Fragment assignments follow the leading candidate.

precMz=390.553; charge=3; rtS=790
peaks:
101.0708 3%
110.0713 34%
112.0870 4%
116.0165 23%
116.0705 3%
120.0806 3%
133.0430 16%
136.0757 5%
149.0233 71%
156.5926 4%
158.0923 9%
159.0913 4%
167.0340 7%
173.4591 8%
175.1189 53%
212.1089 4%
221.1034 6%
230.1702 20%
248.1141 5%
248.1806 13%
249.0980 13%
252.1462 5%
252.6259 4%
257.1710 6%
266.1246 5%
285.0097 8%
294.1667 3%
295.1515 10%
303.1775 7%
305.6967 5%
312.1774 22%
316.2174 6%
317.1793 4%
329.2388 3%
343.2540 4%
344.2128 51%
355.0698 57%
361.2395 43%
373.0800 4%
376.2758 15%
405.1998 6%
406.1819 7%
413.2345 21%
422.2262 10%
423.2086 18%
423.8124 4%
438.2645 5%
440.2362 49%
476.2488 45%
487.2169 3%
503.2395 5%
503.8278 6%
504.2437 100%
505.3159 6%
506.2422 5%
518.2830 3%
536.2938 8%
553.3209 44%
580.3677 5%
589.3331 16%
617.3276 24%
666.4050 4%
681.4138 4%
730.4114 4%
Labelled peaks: 175.12 -> y1, 312.18 -> y2, 156.59 -> y2²⁺, 440.24 -> y3, 553.32 -> y4, 666.41 -> y5, 344.21 -> b1, 504.24 -> b2, 617.33 -> b3, 730.41 -> b4, 158.09 -> y1-NH3, 294.17 -> y2-H2O, 295.15 -> y2-NH3, 422.23 -> y3-H2O, 423.21 -> y3-NH3, 212.11 -> y3-NH3²⁺, 536.29 -> y4-NH3, 487.22 -> b2-NH3, 316.22 -> a1, 476.25 -> a2, 589.33 -> a3, 266.12 -> internal-QH, 101.07 -> imm(Q), 110.07 -> imm(H), 112.09 -> imm(R-NH3), 133.04 -> imm(C(cam)), 230.17 -> tag ion
Proposed sequence: [TMT6plex]-NC[Carbamidomethyl]LLQHR
Confidence in the match: near certain, 99%
Mods: a TMT 6/10/11-plex tag on the N-terminus and carbamidomethylation on C2 | Formula: C46[13C]4H85N16[15N]O13S | Explained intensity: 58% | Backbone bonds with an ion: 6 of 6 | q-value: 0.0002 | Source protein: Apoptotic protease-activating factor 1 (APAF1, O14727) | Protein positions: 7-13 | Protein's organism: Homo sapiens | Precursor neutral mass: 1168.637 Da | Residues whose order the peaks leave open: none

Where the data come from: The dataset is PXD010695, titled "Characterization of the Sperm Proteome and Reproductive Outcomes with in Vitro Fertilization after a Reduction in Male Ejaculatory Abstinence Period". This sample is of Homo sapiens origin. Sample conditions: material: sperm from semen; clinical group: normal. The protease here was trypsin. Spectra were acquired by HCD fragmentation; the instrument was Orbitrap Fusion.